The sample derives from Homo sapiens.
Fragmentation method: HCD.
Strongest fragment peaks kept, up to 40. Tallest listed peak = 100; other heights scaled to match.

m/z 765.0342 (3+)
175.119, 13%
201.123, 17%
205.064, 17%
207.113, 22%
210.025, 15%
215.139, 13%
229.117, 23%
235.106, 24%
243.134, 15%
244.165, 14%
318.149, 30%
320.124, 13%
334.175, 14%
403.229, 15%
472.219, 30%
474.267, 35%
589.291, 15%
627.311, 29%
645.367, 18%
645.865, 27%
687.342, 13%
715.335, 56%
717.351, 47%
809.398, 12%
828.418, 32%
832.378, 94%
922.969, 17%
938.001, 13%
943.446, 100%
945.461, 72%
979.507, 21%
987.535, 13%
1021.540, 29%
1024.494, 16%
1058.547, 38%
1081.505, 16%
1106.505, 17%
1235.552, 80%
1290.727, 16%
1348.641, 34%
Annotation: {"y(3)": 403.229, "y(4)": 474.267, "y(5)": 589.291, "y(6)": 717.351, "y(7)": 832.378, "y(8)": 945.461, "y(9)": 1058.547, "b(4)": 472.219, "b(7)": 715.335, "b(8)": 828.418, "b(9)": 943.446, "b(10)": 1106.505, "b(11)": 1235.552, "b(12)": 1348.641, "b(19)(2+)": 1081.505, "y(2)-H2O": 229.117, "a(7)": 687.342, "int EL-CO": 215.139, "int EL": 243.134}
Proposed sequence: RAEDGSVIDYELIDQDARDL - 99%
Monoisotopic mass: 2292.0870 Da; Precursor error: -2.7 ppm; Precursor neutral mass: 2292.081 Da